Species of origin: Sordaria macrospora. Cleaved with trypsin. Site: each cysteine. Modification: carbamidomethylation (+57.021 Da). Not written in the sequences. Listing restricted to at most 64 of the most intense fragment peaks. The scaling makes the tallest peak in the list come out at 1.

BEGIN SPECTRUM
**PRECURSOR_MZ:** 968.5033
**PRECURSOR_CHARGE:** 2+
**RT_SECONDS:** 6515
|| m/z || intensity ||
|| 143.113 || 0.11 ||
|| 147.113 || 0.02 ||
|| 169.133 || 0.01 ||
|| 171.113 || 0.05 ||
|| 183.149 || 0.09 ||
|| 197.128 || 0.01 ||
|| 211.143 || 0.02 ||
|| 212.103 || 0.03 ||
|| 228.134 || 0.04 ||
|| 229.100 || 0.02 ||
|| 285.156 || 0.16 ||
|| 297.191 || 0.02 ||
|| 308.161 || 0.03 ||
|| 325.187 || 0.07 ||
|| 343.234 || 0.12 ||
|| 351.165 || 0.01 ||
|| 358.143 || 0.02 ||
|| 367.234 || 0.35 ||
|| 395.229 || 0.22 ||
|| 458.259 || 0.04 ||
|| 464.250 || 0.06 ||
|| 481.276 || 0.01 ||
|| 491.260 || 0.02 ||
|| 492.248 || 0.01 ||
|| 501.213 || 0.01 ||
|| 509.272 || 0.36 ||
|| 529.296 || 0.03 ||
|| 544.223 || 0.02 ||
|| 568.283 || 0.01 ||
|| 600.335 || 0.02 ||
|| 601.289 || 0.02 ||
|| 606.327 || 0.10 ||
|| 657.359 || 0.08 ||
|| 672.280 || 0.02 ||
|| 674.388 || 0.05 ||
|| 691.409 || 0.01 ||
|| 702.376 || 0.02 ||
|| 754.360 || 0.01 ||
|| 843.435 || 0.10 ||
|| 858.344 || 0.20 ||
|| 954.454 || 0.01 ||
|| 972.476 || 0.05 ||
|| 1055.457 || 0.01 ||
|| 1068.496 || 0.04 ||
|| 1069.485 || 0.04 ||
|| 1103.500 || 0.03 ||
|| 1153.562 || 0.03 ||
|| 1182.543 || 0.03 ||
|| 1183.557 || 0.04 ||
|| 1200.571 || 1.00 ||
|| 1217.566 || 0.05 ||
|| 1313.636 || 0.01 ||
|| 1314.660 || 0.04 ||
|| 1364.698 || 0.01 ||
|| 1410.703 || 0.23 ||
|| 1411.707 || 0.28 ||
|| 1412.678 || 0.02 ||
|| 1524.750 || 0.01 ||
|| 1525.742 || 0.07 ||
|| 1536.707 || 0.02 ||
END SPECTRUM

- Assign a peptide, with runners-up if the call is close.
  QIGINPLPMEWGAADPVK
ID confidence: secure, 99%

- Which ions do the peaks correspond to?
  147.113 (y(1)); 169.133 (int. PV-CO); 171.113 (int. IG); 183.149 (int. PL-CO); 197.128 (int. PV); 211.143 (int. PL); 212.103 (int. NP); 228.134 (int. IN); 229.100 (int. PM); 285.156 (int. GIN); 325.187 (int. INP); 343.234 (y(3)); 358.143 (int. PME); 395.229 (b(4)-NH3); 458.259 (y(4)); 509.272 (b(5)-NH3); 529.296 (y(5)); 544.223 (int. PMEW); 568.283 (int. PLPME); 600.335 (y(6)); 606.327 (b(6)-NH3); 657.359 (y(7)); 672.280 (int. PMEWGA); 754.360 (y(14)-NH3++); 843.435 (y(8)); 972.476 (y(9)); 1183.557 (y(11)-NH3); 1200.571 (y(11)); 1410.703 (y(13)); 1411.707 (y(13) 13C); 1524.750 (y(14))

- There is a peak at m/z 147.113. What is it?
  m/z 147.113 is y(1): the last residue (K), charge 1+.

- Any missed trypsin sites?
  Missed cleavages: none.

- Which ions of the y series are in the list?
  y1, y3, y4, y5, y6, y7, y8, y9, y11, y13 and y14.

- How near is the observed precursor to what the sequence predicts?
  Error -0.2 ppm vs. calculated m/z 968.5035.